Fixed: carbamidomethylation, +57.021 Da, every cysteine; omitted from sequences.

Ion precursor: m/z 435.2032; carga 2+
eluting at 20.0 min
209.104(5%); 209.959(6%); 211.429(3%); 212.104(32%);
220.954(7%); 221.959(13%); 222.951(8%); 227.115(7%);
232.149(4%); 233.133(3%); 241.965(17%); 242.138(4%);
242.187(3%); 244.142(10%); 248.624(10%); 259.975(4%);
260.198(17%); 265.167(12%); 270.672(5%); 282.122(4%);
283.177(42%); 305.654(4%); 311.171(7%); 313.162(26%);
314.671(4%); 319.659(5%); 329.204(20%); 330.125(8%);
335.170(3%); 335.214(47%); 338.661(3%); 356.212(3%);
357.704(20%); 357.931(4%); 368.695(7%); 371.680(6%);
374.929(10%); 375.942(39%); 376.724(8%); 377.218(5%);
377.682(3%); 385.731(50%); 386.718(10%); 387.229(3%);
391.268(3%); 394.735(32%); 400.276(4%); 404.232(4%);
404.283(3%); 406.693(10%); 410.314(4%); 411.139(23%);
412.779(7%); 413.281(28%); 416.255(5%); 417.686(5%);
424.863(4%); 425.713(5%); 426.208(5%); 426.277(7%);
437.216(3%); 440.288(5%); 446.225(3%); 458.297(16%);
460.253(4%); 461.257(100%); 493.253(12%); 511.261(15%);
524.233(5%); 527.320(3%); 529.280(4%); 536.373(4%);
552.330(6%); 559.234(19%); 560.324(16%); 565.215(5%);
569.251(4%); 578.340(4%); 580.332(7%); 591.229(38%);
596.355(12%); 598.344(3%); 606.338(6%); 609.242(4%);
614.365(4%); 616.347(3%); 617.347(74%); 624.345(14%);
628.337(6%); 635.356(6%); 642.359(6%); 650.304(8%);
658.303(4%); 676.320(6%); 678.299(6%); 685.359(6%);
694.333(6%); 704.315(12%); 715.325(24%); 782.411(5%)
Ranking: {"GPGVGS(ph)PGR(+6)": "99%"}
Modifications: phosphorylation on S6 and a heavy SILAC label on R9 | Chemical formula: C26[13C]6H55N12O14P | Theoretical neutral mass: 868.3900 Da | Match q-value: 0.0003 | Source protein: Rho guanine nucleotide exchange factor 25 (ARHGEF25, Q86VW2) | Protein's organism: Homo sapiens
Marked peaks:
b(3) 212.104
a(4) 283.177
b(4) 311.171
y(3) 335.214
y(8)-H3PO4^2+ 357.704
y(4)-H3PO4 404.232
y(8)^2+ 406.693
b(6)-H3PO4 437.216
y(5)-H3PO4 461.257
y(5) 559.234
y(6)-H3PO4 560.324
y(7)-H3PO4 617.347
y(6) 658.303
y(7) 715.325

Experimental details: The analysed material came from Homo sapiens. Digestion enzyme: trypsin. Acquisition details: instrument Q Exactive HF-X, fragmentation HCD.